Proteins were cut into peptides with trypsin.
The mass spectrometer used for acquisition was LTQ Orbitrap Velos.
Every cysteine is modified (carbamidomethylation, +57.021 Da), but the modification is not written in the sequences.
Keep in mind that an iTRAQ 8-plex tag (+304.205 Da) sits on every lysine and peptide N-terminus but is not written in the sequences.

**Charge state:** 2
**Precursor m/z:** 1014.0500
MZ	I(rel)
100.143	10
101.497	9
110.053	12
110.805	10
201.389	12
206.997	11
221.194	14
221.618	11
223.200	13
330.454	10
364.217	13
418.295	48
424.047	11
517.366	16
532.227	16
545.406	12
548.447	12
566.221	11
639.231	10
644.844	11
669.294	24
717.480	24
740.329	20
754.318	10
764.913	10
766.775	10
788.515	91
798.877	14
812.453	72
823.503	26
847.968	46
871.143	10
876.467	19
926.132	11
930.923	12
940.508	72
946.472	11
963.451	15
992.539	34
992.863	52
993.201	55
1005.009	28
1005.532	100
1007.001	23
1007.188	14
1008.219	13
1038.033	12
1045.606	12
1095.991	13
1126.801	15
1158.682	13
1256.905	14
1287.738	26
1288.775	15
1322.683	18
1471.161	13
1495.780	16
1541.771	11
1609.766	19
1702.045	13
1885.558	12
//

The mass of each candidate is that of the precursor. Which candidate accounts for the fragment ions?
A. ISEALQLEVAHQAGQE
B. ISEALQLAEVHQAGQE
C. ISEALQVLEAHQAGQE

C

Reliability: 0.90
Interpreted peaks:
b1	418.295
y5	532.227
y6	669.294
y7	740.329
b12^2	812.453
b13^2	847.968
b14^2	876.467
b15^2	940.508
prec-18^2	1005.009
prec-17^2	1005.532
b7	1045.606
b8	1158.682
b9	1287.738
y12	1322.683
y15	1609.766